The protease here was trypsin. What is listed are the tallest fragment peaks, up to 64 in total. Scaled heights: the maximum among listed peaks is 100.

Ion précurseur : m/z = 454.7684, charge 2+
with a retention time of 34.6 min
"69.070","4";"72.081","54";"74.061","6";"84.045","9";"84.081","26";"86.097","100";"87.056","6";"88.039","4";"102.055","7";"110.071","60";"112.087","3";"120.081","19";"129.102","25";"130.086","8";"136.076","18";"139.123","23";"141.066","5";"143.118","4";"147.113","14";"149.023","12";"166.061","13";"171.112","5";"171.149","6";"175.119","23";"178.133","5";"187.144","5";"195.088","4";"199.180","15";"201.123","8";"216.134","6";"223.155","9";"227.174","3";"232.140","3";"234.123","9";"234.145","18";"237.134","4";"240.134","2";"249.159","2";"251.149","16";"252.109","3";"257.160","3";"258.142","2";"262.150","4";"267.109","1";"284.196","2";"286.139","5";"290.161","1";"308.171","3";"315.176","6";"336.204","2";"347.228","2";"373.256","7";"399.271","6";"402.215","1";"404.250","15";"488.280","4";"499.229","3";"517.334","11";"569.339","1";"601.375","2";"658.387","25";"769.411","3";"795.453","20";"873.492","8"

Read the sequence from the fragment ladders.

The precursor ion (m/z 454.7684, charge 2+) has a neutral mass of 907.522 Da.

The y ions, taken from the C-terminus, build up from water plus a proton (19.018):
y1 175.119: +156.101 = R
y3 373.256: +198.137 = a mass that would fit V + V
y4 488.280: +115.024 = D
y5 601.375: +113.095 = L/I
y6 658.387: +57.012 = G
y7 795.453: +137.066 = H
Gap between the last y ion and the whole peptide (MH+): 113.08 = L/I

Reading from the N-terminal end, the b series starts at a proton (1.007):
b2 251.149: +250.142 = a gap that fits H + L/I (order open)
b3 308.171: +57.022 = G

Combined: LHGLD[gap 198.137]R. These steps give only the mass of each gap. L is written for L/I.

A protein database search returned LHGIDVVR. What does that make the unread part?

- VV: calculated 198.137, observed 198.137
The peptide's calculated mass is 907.524 Da.

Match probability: 0.99
Peak identities: 72.081 imm V, 86.097 imm L/I, 88.039 imm D, 110.071 imm H, 112.087 imm R-NH3, 143.118 internal-GI-CO, 171.112 internal-GI, 175.119 y1, 195.088 internal-HG, 223.155 a2, 251.149 b2, 257.160 y2-NH3, 286.139 internal-GID, 290.161 b3-H2O, 308.171 b3, 373.256 y3, 488.280 y4, 601.375 y5, 658.387 y6, 795.453 y7